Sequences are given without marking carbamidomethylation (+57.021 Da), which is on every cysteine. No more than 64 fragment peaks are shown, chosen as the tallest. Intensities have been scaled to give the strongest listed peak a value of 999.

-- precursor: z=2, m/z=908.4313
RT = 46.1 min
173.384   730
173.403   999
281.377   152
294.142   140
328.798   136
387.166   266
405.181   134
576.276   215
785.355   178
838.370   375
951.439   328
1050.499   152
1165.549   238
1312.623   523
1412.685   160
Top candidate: EFQVFDVLFDGEGASR
Est. probability: 90%
Also possible: -
Theoretical neutral mass: 1814.8475 Da
Mass error: +0.3 ppm
Explained intensity: 37%
Protein: Succinate dehydrogenase flavoprotein subunit (sdhA, A0A0D8FVX5)
Position in protein: 162-177
Organism: Ferrimicrobium acidiphilum
Peptide ends: one end was not made by the enzyme
Peak annotations:
b3-H2O 387.166
b3 405.181
y6 576.276
y8 838.370
y11 1165.549
y12 1312.623

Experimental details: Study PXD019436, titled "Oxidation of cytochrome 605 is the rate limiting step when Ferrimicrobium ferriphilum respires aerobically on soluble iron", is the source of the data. Species: Ferrimicrobium acidiphilum DSM 19497. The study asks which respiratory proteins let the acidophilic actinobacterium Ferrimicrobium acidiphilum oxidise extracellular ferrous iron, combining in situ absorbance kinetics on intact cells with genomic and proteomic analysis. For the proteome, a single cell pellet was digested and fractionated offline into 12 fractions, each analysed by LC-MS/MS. Recorded for this sample: run type: fraction series; strain: DSM 19497; material: cells; fraction: basic reverse phase fraction 11. The peptides result from digestion with trypsin. The mass spectrometer used was Orbitrap Fusion, with HCD as the fragmentation method.